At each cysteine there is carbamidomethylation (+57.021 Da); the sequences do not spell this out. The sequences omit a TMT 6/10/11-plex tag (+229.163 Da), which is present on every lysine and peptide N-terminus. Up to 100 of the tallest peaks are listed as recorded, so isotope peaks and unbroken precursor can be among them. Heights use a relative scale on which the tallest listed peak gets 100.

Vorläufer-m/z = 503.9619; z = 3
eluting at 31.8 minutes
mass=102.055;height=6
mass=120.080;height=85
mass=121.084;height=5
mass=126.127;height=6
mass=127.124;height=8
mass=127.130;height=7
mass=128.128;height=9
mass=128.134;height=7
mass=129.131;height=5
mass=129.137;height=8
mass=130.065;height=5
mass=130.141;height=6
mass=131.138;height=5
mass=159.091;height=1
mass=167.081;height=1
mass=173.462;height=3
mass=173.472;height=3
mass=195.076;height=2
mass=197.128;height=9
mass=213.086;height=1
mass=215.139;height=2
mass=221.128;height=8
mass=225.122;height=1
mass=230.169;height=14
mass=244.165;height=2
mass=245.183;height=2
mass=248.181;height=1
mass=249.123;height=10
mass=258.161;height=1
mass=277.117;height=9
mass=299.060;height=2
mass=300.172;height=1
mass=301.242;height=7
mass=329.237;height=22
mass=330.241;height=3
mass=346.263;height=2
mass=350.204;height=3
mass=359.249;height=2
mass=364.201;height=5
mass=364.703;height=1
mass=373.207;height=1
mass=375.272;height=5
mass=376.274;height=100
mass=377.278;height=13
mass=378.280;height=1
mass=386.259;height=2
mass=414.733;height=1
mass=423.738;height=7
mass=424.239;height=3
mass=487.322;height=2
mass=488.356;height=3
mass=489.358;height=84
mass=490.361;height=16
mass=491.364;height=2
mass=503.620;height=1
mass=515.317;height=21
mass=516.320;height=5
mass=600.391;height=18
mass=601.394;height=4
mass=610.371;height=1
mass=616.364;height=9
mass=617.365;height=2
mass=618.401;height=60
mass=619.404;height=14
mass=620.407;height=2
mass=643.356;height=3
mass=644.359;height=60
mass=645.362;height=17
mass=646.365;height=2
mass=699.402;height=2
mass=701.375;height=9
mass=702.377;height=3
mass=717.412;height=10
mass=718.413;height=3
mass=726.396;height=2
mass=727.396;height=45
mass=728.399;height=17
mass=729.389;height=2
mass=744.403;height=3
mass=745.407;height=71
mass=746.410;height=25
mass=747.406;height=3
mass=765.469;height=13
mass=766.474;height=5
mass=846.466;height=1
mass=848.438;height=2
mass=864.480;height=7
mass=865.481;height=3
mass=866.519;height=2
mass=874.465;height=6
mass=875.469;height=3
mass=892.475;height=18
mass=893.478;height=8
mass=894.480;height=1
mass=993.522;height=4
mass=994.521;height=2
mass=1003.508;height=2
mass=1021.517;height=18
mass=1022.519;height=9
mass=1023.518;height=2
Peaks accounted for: 376.274 y1 +K, 489.358 y2 +I, 245.183 y2++, 618.401 y3 +E, 765.469 y4 +F, 866.519 y5 +T, 329.237 b1 +V, 515.317 b2 +W, 644.359 b3 +E, 745.407 b4 +T, 892.475 b5 +F, 1021.517 b6 +E, 359.249 y1-NH3, 600.391 y3-H2O, 727.396 b4-H2O, 874.465 b5-H2O, 1003.508 b6-H2O, 301.242 a1, 487.322 a2, 616.364 a3, 717.412 a4, 864.480 a5, 993.522 a6, 221.128 internal-TF-CO, 249.123 internal-TF, 277.117 internal-FE, 102.055 imm(E), 120.080 imm(F), 159.091 imm(W), 230.169 tag ion, 126.127 tag reporter, 127.124 tag reporter, 127.130 tag reporter, 128.128 tag reporter, 128.134 tag reporter, 129.131 tag reporter, 129.137 tag reporter, 130.141 tag reporter, 131.138 tag reporter, 121.084 imm(F) isotope, 330.241 b1 isotope, 377.278 y1 isotope, 378.280 y1 2nd isotope, 490.361 y2 isotope, 491.364 y2 2nd isotope, 516.320 b2 isotope, 601.394 y3-H2O isotope, 617.365 a3 isotope, 619.404 y3 isotope, 620.407 y3 2nd isotope, 645.362 b3 isotope, 646.365 b3 2nd isotope, 718.413 a4 isotope, 728.399 b4-H2O isotope, 746.410 b4 isotope, 766.474 y4 isotope, 865.481 a5 isotope, 875.469 b5-H2O isotope, 893.478 b5 isotope, 894.480 b5 2nd isotope, 994.521 a6 isotope, 1022.519 b6 isotope, 1023.518 b6 2nd isotope
Possible peptides:
* VWETFEIK	confident, 99%
Modified residues: only the fixed ones | Monoisotopic mass: 1508.8645 Da | Matched intensity: 90% | Bonds covered: 7 of 7 | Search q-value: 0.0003 | Organism: Chaetomium thermophilum | Precursor neutral mass: 1508.864 Da | Residues whose order the peaks leave open: none

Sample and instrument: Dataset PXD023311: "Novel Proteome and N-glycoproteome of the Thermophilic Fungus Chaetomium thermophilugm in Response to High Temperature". The sample was prepared from Thermochaetoides thermophila. Recorded for this sample: strain: CGMCC 3.17990; material: mycelium; medium: CCM medium; time: 3 days growth; temperature: 30, 50 and 55 °C mixed in one TMT set; fraction: 6. The protease used was trypsin. Fragmentation by HCD; spectra measured on Q Exactive Plus.